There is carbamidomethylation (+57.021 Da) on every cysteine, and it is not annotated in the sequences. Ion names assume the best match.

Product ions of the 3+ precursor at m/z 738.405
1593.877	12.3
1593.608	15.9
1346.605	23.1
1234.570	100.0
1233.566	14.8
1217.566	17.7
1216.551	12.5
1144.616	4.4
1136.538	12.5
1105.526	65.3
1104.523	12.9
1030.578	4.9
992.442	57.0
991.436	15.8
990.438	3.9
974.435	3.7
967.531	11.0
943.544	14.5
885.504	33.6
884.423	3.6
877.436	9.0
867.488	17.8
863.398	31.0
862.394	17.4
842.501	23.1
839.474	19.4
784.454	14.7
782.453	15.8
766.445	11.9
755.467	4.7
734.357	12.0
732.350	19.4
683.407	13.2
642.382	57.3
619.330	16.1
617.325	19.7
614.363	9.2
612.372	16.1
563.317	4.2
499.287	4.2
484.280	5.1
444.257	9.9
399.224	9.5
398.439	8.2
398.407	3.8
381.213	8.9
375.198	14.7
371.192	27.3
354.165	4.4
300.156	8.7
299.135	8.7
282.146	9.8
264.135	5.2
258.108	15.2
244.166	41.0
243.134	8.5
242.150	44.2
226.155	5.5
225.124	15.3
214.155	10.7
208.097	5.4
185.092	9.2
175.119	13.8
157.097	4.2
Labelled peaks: 244.166 y2; 642.382 y6; 755.467 y7; 842.501 y8; 943.544 y9; 1030.578 y10; 1144.616 y11; 499.287 b5; 612.372 b6; 683.407 b7; 784.454 b8; 885.504 b9; 226.155 y2-H2O; 185.092 b4-NH3²⁺; 766.445 b8-H2O; 867.488 b9-H2O; 258.108 internal AGE; 282.146 internal GEL-H2O; 299.135 internal PSN; 300.156 internal GEL; 399.224 internal TSLP
ID: KAGELLATTPSNSTSLPTTVPK
P(correct): 99%
Other contenders: none close
PTMs: none
Monoisotopic mass: 2212.1951 Da
Share of listed intensity explained: 31%
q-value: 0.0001
Taxon: Schistosoma mansoni
Neutral mass: 2212.193 Da
Probably co-isolated: IQELEEDLEAER, 2+, precursor 737.35. Ions: 175.119 y1; 242.150 b2; 371.192 b3; 375.198 y3; 484.280 b4; 617.325 y5; 732.350 y6; 990.438 y8

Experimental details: Organism(s): Schistosoma mansoni. Sample details: material: esophageal fragment; time: adult, 45 days after mouse infection. Proteins were subjected to digestion with trypsin.